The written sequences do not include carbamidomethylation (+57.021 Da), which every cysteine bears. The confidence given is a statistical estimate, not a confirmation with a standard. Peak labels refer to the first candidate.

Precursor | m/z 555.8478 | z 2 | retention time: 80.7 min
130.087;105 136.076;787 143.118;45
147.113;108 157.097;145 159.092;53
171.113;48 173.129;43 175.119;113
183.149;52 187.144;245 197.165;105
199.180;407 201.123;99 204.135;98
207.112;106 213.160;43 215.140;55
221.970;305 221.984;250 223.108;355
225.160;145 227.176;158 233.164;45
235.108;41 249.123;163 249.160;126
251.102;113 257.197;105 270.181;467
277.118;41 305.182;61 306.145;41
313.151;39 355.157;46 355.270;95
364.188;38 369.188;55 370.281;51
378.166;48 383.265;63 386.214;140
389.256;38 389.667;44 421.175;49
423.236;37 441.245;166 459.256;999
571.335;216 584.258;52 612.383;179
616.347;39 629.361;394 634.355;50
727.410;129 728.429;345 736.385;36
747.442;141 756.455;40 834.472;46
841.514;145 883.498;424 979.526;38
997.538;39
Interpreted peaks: 147.113 = y1 | 204.135 = y2 | 305.182 = y3 | 459.256 = y5 | 629.361 = y7 | 728.429 = y8 | 841.514 = y9 | 157.097 = b2 | 270.181 = b3 | 383.265 = b4 | 130.087 = y1-17 | 441.245 = y5-18 | 355.270 = a4 | 313.151 = internal-PGTG
Best hit: GVLLVGLPGTGK
Posterior probability: 99%
PTMs: none
Monoisotopic mass: 1109.6808 Da
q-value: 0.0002
Neutral mass: 1109.681 Da
Order not fixed by the main ion series: G1-V2, G6-L7, P8-G9
Probable second peptide in the scan: IIGVDLLPNR (2+, m/z 555.34): 175.119 = y1 | 227.176 = b2 | 386.214 = y3 | 612.383 = y5 | 727.410 = y6 | 883.498 = y8

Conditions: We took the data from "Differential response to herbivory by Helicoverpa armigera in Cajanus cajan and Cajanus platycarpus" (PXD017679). Origin (species): Cajanus cajan. Sample conditions: material: leaf. The protein sample was treated with trypsin for digestion. Tandem mass spectra were obtained on Q Exactive HF.